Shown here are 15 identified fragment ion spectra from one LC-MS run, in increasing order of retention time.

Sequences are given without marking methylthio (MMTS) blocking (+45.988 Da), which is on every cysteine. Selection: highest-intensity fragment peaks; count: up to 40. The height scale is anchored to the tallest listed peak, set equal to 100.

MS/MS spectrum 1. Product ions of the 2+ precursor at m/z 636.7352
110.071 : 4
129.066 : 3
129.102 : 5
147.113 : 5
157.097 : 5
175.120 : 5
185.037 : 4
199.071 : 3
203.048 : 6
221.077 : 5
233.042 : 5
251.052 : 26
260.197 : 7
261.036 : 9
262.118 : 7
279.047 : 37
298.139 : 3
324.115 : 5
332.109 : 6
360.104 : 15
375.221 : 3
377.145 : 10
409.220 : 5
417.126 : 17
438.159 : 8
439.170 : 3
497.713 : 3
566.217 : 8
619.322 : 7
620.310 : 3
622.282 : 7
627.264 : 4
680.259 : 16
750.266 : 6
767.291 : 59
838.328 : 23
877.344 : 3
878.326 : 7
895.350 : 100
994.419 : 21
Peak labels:
internal GA 129.066
internal VG-CO 129.102
internal VG 157.097
y1 175.120
a2 251.052
b2-H2O 261.036
b2 279.047
y2 324.115
b3-H2O 360.104
b4-H2O 417.126
y3 438.159
y8-H2O++ 439.170
y9++ 497.713
y4 566.217
y5 680.259
y6-NH3 750.266
y6 767.291
y7 838.328
y8-H2O 877.344
y8-NH3 878.326
y8 895.350
y9 994.419
Peptide: ECVGASNQNCR, 99%
Modifications: only the fixed ones
Explained intensity: 80%
Backbone bonds with an ion: 9 of 10
Source protein: Acetyl-coenzyme A transporter 1 (Slc33a1, Q6AYY8)

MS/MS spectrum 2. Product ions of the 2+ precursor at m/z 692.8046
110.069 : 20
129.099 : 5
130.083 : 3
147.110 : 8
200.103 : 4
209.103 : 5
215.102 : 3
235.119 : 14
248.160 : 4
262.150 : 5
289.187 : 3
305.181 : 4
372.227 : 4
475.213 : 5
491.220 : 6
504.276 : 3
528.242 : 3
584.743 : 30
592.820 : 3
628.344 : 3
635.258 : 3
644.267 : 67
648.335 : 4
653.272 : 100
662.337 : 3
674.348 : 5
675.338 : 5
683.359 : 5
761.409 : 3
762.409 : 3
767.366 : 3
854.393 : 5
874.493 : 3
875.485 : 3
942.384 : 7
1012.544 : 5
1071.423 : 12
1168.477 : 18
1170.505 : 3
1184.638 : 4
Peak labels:
b2 215.102
y2 262.150
y5 491.220
y7 767.366
y8 854.393
y11 1170.505
Peptide: VDSNDSLYGGDSR, 90%
Modifications: none
Explained intensity: 6%
Backbone bonds with an ion: 5 of 12

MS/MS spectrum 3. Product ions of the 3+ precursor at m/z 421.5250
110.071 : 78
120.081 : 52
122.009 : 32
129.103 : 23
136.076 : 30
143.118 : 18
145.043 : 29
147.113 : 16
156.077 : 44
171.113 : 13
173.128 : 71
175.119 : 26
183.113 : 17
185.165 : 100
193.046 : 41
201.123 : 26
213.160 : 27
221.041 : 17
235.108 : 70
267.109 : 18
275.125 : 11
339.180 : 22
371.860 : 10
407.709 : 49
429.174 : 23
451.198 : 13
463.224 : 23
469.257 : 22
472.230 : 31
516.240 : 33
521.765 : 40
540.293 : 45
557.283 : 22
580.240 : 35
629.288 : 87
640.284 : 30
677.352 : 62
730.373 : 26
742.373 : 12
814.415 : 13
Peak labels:
H immonium 110.071
F immonium 120.081
a1 122.009
internal AV-CO 143.118
internal AV 171.113
y1 175.119
a2 193.046
b2 221.041
internal EH 267.109
internal HH 275.125
y5++ 339.180
y9+++ 371.860
y6++ 407.709
y7-H2O++ 463.224
y3 469.257
y7++ 472.230
y8++ 521.765
y4 540.293
y9++ 557.283
y5 677.352
y6 814.415
Peptide: CAVEHHAFFR, 99%
Modifications: only the fixed ones
Explained intensity: 47%
Backbone bonds with an ion: 8 of 9

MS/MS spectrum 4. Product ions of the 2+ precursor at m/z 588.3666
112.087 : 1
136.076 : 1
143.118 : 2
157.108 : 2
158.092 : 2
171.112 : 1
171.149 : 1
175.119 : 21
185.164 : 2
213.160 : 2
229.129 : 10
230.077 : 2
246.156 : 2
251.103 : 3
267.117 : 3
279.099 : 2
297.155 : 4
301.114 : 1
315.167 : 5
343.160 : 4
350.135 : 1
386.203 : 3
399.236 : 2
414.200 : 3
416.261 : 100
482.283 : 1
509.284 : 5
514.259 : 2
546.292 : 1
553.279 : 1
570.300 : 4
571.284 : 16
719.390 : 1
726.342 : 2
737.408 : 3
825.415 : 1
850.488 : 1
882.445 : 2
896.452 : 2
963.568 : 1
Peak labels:
R-NH3 immonium 112.087
y1-H2O 157.108
y1-NH3 158.092
y1 175.119
a2 185.164
b2 213.160
y8++ 482.283
y6-H2O 719.390
y6 737.408
y7 850.488
y8 963.568
Peptide: LVLISLHQPR, 90%
Modifications: none
Explained intensity: 17%
Backbone bonds with an ion: 4 of 9
Source protein: ATP-binding cassette sub-family G member 8 (Abcg8, P58428)

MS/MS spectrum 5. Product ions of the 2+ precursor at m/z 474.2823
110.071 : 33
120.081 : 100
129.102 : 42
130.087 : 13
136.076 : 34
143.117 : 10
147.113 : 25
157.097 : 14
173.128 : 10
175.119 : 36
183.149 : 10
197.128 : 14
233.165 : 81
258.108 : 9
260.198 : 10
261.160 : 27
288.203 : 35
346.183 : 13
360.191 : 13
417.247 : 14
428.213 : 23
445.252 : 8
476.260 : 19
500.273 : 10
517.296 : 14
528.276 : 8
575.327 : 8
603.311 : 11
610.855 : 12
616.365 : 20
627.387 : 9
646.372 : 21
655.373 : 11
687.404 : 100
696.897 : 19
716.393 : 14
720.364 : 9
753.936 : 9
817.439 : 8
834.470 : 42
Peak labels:
F immonium 120.081
y1-H2O 129.102
y1-NH3 130.087
y1 147.113
a2 233.165
internal QE 258.108
y2 260.198
b2 261.160
internal AVQE 428.213
y4-NH3 500.273
y4 517.296
y5 616.365
y6 687.404
y7-NH3 817.439
y7 834.470
Peptide: LFAVQEIK, 99%
Modifications: none
Explained intensity: 57%
Backbone bonds with an ion: 6 of 7
Source protein: Cytochrome P450 7A1 (Cyp7a1, P18125)

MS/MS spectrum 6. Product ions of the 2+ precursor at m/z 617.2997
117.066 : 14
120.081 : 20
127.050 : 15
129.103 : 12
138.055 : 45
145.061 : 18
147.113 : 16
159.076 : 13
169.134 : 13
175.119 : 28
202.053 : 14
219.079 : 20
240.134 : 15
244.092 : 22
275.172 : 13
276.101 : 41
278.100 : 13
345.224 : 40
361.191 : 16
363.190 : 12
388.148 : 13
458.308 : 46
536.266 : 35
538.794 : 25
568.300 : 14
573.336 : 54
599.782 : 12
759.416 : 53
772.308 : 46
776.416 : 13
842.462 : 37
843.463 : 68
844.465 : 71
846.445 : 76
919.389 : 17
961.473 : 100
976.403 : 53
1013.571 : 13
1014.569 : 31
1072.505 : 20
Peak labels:
a2 117.066
b2-H2O 127.050
b2 145.061
y1 175.119
internal QD 244.092
y3 345.224
b4 388.148
y4 458.308
y9-H2O++ 536.266
y5 573.336
y6 759.416
y7 846.445
y8 961.473
y9-NH3 1072.505
Peptide: GSQDSWDLGIR, 99%
Modifications: none
Explained intensity: 45%
Backbone bonds with an ion: 8 of 10
Source protein: ATP-binding cassette sub-family G member 8 (Abcg8, P58428)

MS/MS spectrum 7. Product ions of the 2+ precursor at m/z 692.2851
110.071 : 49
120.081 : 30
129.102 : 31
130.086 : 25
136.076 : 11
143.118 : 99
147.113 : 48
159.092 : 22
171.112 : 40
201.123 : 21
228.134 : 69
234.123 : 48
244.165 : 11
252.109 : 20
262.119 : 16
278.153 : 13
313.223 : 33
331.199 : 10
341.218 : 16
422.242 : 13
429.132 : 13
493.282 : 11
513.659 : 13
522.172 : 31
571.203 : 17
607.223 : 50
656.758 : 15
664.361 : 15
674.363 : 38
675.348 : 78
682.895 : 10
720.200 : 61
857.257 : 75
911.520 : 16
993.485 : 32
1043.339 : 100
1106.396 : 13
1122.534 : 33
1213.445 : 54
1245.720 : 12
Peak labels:
H immonium 110.071
y1-H2O 129.102
y1-NH3 130.086
a2 143.118
y1 147.113
W immonium 159.092
b2 171.112
b3 228.134
y2 278.153
a4 313.223
b4 341.218
y7++ 429.132
y8-NH3++ 513.659
y8++ 522.172
y5 571.203
y10++ 607.223
y11++ 656.758
b6 664.361
y6 720.200
y7 857.257
y8 1043.339
b10 1106.396
y10 1213.445
Peptide: AVGIWHCGSCMK, 90%
Modifications: only the fixed ones
Explained intensity: 69%
Backbone bonds with an ion: 9 of 11

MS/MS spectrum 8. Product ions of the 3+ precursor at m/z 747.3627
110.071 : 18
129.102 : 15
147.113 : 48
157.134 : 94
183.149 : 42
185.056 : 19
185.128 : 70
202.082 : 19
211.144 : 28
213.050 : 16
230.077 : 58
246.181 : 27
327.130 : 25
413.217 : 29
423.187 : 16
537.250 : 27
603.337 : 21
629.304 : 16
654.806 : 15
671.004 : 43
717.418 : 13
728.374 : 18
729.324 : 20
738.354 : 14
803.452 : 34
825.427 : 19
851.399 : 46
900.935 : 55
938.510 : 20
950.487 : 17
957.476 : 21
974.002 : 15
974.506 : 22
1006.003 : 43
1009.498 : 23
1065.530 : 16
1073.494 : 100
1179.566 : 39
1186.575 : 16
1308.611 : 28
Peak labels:
H immonium 110.071
y1-H2O 129.102
y1 147.113
internal PL-CO 183.149
a2 202.082
internal PL 211.144
b2-NH3 213.050
b2 230.077
b3 327.130
b4-NH3 423.187
y9++ 537.250
y17+++ 671.004
y6-NH3 729.324
y14++ 851.399
y15++ 900.935
y16++ 957.476
y17-CH4SO++ 974.002
y17-CH4SO++ 13C 974.506
y17++ 1006.003
y9-CH4SO 1009.498
y9 1073.494
y10 1186.575
Peptide: DNPLVNYTHLPTEIM[+15.9949]DHSK, 90%
Modifications: oxidation on M15
Explained intensity: 58%
Backbone bonds with an ion: 7 of 18
Source protein: Sulfotransferase 1B1 (Sult1b1, P52847)

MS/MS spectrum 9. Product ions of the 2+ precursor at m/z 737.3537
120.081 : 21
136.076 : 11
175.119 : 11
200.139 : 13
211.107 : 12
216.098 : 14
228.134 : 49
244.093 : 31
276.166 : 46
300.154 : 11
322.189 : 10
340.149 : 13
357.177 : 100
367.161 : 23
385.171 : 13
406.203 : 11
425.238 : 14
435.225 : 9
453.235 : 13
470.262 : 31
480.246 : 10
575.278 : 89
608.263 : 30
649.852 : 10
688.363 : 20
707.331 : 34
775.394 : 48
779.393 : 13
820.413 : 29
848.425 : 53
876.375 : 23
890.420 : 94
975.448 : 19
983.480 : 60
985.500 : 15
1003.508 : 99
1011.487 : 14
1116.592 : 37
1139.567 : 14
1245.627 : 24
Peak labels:
F immonium 120.081
Y immonium 136.076
y1 175.119
b3 300.154
y2 322.189
y7 848.425
y8 1011.487
Peptide: LADYYPINSDFR, 90%
Modifications: none
Explained intensity: 11%
Backbone bonds with an ion: 5 of 11
Source protein: Electrogenic sodium bicarbonate cotransporter 1 (Slc4a4, Q9JI66)
Further peaks fit a co-eluting peptide: GEFGVYLVSDGSSR [z=2] - y4 406.203, y6 608.263, y7 707.331, y8 820.413, y9 983.480, y11 1139.567

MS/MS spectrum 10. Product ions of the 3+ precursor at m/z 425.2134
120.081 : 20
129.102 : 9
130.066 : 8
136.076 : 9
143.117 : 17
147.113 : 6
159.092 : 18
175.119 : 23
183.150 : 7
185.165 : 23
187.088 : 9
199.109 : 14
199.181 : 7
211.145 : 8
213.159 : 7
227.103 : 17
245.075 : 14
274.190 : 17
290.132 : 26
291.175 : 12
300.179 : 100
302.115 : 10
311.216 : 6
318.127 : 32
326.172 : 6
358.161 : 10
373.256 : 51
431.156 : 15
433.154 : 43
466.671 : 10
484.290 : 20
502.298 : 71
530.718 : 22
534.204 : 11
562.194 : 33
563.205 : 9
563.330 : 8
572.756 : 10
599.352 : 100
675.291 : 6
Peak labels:
W immonium 159.092
y1 175.119
internal LP-CO 183.150
internal PE-CO 199.109
internal LP 211.145
internal PE 227.103
internal DE 245.075
y2 274.190
a2 290.132
y5-H2O++ 291.175
y5++ 300.179
internal WD 302.115
b2 318.127
internal PEV 326.172
internal DEL 358.161
y3 373.256
internal WDE 431.156
b3 433.154
y4-H2O 484.290
y4 502.298
a4 534.204
b4 562.194
y5 599.352
Peptide: MWDELPEVVR, 99%
Modifications: none
Explained intensity: 78%
Backbone bonds with an ion: 8 of 9
Source protein: D-beta-hydroxybutyrate dehydrogenase, mitochondrial (Bdh1, P29147)

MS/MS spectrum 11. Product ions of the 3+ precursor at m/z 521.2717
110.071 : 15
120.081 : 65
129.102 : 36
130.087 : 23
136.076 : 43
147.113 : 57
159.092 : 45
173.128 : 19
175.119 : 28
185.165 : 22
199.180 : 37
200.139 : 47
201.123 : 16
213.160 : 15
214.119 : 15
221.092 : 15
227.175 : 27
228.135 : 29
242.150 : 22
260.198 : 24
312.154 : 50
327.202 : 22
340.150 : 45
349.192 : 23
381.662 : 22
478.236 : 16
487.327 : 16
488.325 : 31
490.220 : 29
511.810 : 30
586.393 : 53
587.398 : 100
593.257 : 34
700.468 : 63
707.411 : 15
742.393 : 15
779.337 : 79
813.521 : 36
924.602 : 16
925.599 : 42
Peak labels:
y1-H2O 129.102
y1-NH3 130.087
y1 147.113
W immonium 159.092
a2 199.180
b2 227.175
y3 349.192
y6-NH3++ 381.662
y4 478.236
y5 593.257
y6 779.337
Peptide: LLIQESVWDEAMK, 99%
Modifications: none
Explained intensity: 30%
Backbone bonds with an ion: 6 of 12
Source protein: Aldehyde dehydrogenase family 16 member A1 (Aldh16a1, Q3T1L0)

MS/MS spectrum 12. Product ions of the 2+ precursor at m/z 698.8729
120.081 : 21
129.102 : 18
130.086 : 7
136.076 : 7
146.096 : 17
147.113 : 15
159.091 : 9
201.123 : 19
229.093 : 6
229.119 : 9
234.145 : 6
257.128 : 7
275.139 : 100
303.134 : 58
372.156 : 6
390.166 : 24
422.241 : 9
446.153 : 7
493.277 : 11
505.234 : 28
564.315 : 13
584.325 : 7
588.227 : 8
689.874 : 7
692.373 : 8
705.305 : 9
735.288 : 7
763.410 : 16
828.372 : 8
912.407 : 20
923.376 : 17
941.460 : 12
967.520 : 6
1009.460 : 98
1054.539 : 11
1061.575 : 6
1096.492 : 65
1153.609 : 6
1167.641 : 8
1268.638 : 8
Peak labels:
Y immonium 136.076
y6 828.372
y7 941.460
y8 1054.539
y9 1153.609
y10 1268.638
Peptide: KDVIIDLLCYR, 90%
Modifications: only the fixed ones
Explained intensity: 7%
Backbone bonds with an ion: 5 of 10

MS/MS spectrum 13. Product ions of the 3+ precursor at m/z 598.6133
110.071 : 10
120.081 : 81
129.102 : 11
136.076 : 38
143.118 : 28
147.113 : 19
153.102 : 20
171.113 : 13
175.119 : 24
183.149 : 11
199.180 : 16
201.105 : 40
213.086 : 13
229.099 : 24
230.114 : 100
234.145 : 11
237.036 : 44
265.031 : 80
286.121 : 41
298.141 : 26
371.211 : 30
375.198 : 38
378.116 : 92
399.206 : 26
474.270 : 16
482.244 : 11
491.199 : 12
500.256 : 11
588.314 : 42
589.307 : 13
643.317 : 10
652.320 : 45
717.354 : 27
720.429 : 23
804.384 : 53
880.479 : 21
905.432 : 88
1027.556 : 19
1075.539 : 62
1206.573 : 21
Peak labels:
internal GI-CO 143.118
internal GI 171.113
y1 175.119
internal PM-CO 201.105
internal PM 229.099
a2 237.036
b2 265.031
internal PMG 286.121
y3 375.198
b3 378.116
internal IPMG 399.206
y4 474.270
b4 491.199
internal PMGIT 500.256
y5 588.314
y12-H2O++ 643.317
y12++ 652.320
y6 717.354
y7 804.384
y8 905.432
y10 1075.539
y11 1206.573
Peptide: DCLIPMGITSENVAER, 99%
Modifications: only the fixed ones
Explained intensity: 64%
Backbone bonds with an ion: 12 of 15

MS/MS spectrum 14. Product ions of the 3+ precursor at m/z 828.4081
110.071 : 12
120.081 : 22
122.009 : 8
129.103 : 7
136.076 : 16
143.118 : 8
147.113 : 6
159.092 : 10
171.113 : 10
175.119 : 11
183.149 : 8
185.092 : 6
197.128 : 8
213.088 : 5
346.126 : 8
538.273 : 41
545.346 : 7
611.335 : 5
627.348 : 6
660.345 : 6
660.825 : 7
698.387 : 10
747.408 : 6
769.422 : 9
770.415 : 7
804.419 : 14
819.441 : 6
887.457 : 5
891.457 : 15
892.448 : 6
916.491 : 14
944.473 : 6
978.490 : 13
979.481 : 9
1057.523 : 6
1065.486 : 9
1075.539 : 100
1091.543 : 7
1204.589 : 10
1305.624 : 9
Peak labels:
F immonium 120.081
a2 143.118
b2 171.113
y1 175.119
internal PS 185.092
y11++ 538.273
y5 545.346
b7 627.348
b8 698.387
y7 747.408
b9 769.422
y8 804.419
y9 891.457
b10 916.491
y10 978.490
y11-H2O 1057.523
b11 1065.486
y11 1075.539
y12 1204.589
y13 1305.624
Peptide: VASGQALAAFCLTEPSSGSDVASIR, 99%
Modifications: only the fixed ones
Explained intensity: 68%
Backbone bonds with an ion: 15 of 24
Source protein: Very long-chain specific acyl-CoA dehydrogenase, mitochondrial (Acadvl, P45953)

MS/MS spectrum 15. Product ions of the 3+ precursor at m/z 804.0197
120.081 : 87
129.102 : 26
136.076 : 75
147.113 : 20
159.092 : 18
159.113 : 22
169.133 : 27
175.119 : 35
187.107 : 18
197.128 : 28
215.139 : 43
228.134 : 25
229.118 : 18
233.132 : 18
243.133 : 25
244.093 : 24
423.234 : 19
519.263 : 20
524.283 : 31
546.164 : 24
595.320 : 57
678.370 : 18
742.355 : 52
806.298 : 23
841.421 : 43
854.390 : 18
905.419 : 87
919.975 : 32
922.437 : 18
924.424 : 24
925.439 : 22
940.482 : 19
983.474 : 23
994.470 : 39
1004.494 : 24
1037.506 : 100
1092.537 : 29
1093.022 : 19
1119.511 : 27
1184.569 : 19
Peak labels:
F immonium 120.081
Y immonium 136.076
y1 175.119
a2 215.139
b2 243.133
internal EN 244.093
y3 423.234
y4 524.283
b5-H2O 546.164
y5 595.320
y6 742.355
b7 806.298
y7-CH4SO 841.421
y7 905.419
y8-CH4SO 940.482
y8 1004.494
y9 1119.511
Peptide: ELCDGLELENEDVYM[+15.9949]ATTFR, 99%
Modifications: oxidation on M15
Explained intensity: 54%
Backbone bonds with an ion: 10 of 19
Source protein: Cytosolic 10-formyltetrahydrofolate dehydrogenase (Aldh1l1, P28037)

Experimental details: Taxonomy: Rattus norvegicus. Sample details: strain: BXH6 recombinant inbred; material: liver; genotype: Tuft1 nonsense mutant. Proteins were proteolysed with trypsin. The spectra come from Orbitrap Exploris 480, and fragmentation was by HCD.